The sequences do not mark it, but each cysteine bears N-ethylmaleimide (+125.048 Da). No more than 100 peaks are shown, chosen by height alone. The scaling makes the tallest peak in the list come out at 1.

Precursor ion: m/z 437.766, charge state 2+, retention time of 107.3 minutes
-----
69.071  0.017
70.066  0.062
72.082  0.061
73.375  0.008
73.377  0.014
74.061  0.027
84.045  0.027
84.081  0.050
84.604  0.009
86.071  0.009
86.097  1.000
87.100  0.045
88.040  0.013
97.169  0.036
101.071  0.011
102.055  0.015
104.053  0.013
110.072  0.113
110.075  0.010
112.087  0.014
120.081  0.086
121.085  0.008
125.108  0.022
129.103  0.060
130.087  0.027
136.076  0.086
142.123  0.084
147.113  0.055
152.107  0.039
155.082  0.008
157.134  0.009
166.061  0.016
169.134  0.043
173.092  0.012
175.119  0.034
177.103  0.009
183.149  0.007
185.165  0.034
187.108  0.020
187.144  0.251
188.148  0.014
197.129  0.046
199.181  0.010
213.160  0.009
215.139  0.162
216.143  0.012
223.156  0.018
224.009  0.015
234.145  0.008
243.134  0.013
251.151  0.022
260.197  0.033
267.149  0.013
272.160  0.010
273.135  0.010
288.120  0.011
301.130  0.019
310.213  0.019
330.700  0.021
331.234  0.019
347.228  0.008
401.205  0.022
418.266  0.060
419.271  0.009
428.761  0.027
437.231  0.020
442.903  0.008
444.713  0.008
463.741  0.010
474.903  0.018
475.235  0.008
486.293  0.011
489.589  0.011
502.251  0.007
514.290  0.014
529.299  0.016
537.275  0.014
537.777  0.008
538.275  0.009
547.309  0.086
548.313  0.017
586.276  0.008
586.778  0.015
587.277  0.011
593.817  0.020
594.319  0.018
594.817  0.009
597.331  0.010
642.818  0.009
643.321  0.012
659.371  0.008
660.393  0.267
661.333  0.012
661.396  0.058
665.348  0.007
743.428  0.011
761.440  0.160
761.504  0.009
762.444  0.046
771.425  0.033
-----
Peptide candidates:
1) LTLESALK (prob. 0.99)
PTMs: none
Calculated monoisotopic mass: 873.5171 Da
Matched intensity: 67%
Backbone bonds with an ion: 7 of 7
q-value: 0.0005
From protein: Ctr9, isoform A (Ctr9, Q7K0X3)
Residues: 472-479
Precursor neutral mass: 873.517 Da
Residues the ladder does not order: none
Annotation: 74.061: imm(T), 84.045: imm(E-18), 84.081: imm(K-17), 86.097: imm(L/I), 87.100: imm(L/I)+i, 102.055: imm(E), 129.103: y1-18, 130.087: y1-17, 147.113: y1, 187.144: a2, 188.148: a2+i, 197.129: b2-18, 215.139: b2, 216.143: b2+i, 243.134: int(LE), 260.197: y2, 272.160: int(SAL), 288.120: int(ESA), 310.213: b3-18, 330.700: y6^2, 331.234: y3, 401.205: int(LESA), 418.266: y4, 419.271: y4+i, 428.761: precursor-18^2, 529.299: y5-18, 547.309: y5, 548.313: y5+i, 597.331: b6-18, 660.393: y6, 661.396: y6+i, 743.428: y7-18, 761.440: y7, 762.444: y7+i

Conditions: The biological material was derived from Drosophila melanogaster. Conditions of this sample: strain: S2R+; material: cells; genotype: control knockdown (lacZ dsRNA). Digestion protease: trypsin. Run on Q Exactive Plus, fragmented with HCD.